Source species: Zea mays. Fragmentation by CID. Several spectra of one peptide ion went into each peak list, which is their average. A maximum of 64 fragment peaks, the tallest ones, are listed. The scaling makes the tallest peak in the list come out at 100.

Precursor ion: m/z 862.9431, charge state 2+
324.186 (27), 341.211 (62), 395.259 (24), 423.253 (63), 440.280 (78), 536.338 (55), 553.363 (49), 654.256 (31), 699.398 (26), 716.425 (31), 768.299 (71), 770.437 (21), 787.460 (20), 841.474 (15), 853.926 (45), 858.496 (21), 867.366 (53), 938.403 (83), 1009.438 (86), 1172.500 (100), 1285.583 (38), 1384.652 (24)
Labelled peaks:
b3-NH3 324.19
b3 341.21
b4-NH3 423.25
b4 440.28
b5-NH3 536.34
b5 553.36
y5 654.26
b6-NH3 699.40
b6 716.43
y6 768.30
b7-NH3 770.44
b7 787.46
b8-NH3 841.47
p-H2O++ 853.93
b8 858.50
y7 867.37
y8 938.40
y9 1009.44
y10 1172.50
y11 1285.58
y12 1384.65
Possible sequences:
1. QIVVIYAAVNGFC[Carbamidomethyl]DR | 0.99
Elemental formula: C77H121N21O22S
Calculated monoisotopic mass: 1723.8716 Da
Bonds covered: 8 of 14
Residues the ladder does not order: Q1-V3, G11-R15